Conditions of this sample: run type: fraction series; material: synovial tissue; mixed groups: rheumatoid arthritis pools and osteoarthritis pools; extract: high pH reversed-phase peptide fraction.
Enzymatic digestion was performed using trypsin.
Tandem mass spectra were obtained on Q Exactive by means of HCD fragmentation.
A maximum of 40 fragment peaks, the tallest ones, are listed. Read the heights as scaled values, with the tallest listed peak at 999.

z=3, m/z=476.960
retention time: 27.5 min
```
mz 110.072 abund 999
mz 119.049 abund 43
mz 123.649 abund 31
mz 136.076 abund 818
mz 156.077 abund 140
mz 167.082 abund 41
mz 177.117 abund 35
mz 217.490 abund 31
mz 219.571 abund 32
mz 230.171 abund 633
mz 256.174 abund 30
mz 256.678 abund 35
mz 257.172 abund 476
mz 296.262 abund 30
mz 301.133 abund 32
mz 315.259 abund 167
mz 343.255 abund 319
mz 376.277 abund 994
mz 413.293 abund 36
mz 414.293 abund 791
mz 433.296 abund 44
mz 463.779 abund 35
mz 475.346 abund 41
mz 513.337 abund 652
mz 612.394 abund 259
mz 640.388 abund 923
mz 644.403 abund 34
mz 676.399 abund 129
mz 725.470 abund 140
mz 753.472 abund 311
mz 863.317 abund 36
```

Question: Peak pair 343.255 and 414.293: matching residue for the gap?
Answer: The gap is 71.038, which matches alanine (A), residue mass 71.037.

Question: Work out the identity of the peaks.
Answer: 376.277 y1 +K(+229.16), 513.337 y2 +H, 257.172 y2(2+), 676.399 y3 +Y, 343.255 b1 +(+229.16)-I, 414.293 b2 +A, 640.388 b4 +PE, 753.472 b5 +L, 315.259 a1, 612.394 a4, 110.072 imm(H), 136.076 imm(Y), 230.171 tag ion

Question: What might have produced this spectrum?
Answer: (+229.16)-IAPELYHK(+229.16)
Confidence: firm, 99%

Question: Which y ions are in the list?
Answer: y1, y2 and y3.

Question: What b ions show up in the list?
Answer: b1, b2, b4 and b5.

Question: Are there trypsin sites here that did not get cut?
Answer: Count: 0.

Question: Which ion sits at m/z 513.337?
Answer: The peak at m/z 513.337 is y2: the last 2 residues (HK), charge 1+.